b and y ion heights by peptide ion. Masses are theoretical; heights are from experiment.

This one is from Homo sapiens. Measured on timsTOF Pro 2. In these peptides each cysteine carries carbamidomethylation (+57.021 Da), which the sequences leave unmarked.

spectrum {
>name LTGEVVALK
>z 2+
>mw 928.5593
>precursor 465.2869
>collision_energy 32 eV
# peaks
(331.234,51) (y3)
(401.203,12) (b4)
(430.302,83) (y4)
(529.371,61) (y5)
(658.413,93) (y6)
(670.377,28) (b7)
(715.435,100) (y7)
(816.483,95) (y8)
}

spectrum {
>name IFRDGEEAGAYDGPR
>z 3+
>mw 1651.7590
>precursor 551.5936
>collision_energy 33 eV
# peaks
(261.160,34) (b2)
(272.172,21) (y2)
(329.193,100) (y3)
(417.261,23) (b3)
(424.201,4) (b7^2)
(444.220,60) (y4)
(532.288,11) (b4)
(589.309,24) (b5)
(605.280,22) (b11^2)
(607.283,99) (y5)
(678.321,47) (y6)
(696.811,23) (y13^2)
(718.352,41) (b6)
(735.342,31) (y7)
(770.345,37) (y14^2)
(806.379,53) (y8)
(847.394,49) (b7)
(935.422,40) (y9)
(975.453,36) (b9)
(1046.490,13) (b10)
(1064.464,24) (y10)
(1121.486,13) (y11)
(1209.553,9) (b11)
(1236.513,39) (y12)
}

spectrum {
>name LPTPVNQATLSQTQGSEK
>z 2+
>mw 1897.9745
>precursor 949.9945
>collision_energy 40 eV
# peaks
(420.209,92) (y4)
(622.356,85) (b6)
(750.414,100) (b7)
(777.374,64) (y7)
(821.452,91) (b8)
(1351.722,45) (b13)
}

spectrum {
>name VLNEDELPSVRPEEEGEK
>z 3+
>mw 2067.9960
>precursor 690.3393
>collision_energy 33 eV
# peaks
(213.160,25) (b2)
(456.245,37) (b4)
(462.219,42) (y4)
(571.272,39) (b5)
(591.262,26) (y5)
(628.810,54) (y11^2)
(749.873,81) (y13^2)
(804.399,65) (b14^2)
(807.386,100) (y14^2)
(871.908,56) (y15^2)
(928.929,27) (y16^2)
(961.953,38) (b17^2)
(985.471,51) (y17^2)
(1256.612,48) (y11)
}